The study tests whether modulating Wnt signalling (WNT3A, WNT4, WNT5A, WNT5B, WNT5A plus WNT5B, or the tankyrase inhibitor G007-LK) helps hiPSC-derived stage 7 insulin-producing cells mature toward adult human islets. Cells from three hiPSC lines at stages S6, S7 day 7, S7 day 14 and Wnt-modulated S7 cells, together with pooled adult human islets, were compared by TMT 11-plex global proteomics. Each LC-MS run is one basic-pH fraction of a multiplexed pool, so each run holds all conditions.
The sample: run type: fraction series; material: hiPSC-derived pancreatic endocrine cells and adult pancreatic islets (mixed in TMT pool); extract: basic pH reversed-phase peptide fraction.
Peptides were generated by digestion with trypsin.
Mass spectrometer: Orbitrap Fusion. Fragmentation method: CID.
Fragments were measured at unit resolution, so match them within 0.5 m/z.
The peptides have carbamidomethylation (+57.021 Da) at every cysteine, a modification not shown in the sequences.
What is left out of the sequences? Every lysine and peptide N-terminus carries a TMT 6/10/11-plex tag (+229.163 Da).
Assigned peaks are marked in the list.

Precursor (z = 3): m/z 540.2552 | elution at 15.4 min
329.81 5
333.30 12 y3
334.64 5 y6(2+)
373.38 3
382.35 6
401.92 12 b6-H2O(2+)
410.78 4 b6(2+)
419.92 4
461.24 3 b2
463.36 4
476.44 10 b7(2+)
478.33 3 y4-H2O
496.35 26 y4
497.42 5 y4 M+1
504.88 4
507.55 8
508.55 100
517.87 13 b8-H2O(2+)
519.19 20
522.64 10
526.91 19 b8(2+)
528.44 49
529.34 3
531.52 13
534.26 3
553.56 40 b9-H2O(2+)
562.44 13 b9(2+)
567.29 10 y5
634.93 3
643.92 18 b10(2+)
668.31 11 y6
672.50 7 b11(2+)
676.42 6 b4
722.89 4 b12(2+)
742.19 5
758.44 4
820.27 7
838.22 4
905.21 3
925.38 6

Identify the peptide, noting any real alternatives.
CASQSGMTAYGTR (confidence 0.98)

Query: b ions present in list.
b2, b4, b6, b7, b8, b9, b10, b11 and b12.

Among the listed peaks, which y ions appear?
y3, y4, y5 and y6.

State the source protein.
Calponin-2 (CNN2, Q99439), residues 175 to 187.

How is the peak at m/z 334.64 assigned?
That's y6(2+) at m/z 334.64, in other words the last 6 residues (TAYGTR), charge 2+.